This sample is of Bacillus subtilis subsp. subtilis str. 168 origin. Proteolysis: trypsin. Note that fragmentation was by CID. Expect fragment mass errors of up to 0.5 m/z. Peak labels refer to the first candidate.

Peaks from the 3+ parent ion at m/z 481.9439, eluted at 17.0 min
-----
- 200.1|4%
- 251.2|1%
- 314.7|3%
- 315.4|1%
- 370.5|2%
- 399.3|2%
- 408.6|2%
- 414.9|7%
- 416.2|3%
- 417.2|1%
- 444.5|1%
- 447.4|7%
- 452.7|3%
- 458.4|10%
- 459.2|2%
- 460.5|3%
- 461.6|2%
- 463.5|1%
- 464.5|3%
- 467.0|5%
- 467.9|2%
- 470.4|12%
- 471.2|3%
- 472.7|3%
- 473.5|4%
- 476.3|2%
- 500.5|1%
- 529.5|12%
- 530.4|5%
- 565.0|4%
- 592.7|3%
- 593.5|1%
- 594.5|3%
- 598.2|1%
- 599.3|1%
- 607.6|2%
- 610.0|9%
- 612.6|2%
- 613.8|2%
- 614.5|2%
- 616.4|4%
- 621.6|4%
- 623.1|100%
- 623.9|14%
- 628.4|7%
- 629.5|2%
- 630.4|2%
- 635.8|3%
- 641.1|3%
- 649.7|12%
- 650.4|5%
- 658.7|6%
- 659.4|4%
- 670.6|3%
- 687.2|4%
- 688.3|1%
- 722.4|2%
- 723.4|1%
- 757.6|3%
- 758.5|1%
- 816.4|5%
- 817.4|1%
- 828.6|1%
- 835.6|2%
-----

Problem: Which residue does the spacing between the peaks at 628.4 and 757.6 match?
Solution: The residue mass of glutamate (E) is 129.0, which matches the gap of 129.2.

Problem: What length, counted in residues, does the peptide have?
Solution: Number of residues: 13.

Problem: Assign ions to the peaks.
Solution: 200.1 = b2; 414.9 = y7++; 416.2 = y3; 458.4 = b9++ or y12+++; 470.4 = y8-H2O++; 529.5 = y4 or y9++; 592.7 = b11++; 594.5 = y10++; 616.4 = b6; 623.1 = y11++; 628.4 = y5; 629.5 = y5 isotope; 649.7 = b12++; 757.6 = y6; 758.5 = y6 isotope; 816.4 = b8; 817.4 = b8 isotope

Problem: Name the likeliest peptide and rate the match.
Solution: AKGETEAEVIRLK
Certainty: 0.99

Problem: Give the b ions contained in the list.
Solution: b2, b6, b8, b11 and b12.

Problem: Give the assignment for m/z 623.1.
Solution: m/z 623.1 is assigned as y11++, that is, the last 11 residues (GETEAEVIRLK), charge 2+.

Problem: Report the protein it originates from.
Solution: Flotillin-like protein FloT (floT, O32076), residues 375 to 387.

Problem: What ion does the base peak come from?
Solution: What appears at m/z 623.1 is y11++, namely the last 11 residues (GETEAEVIRLK), charge 2+.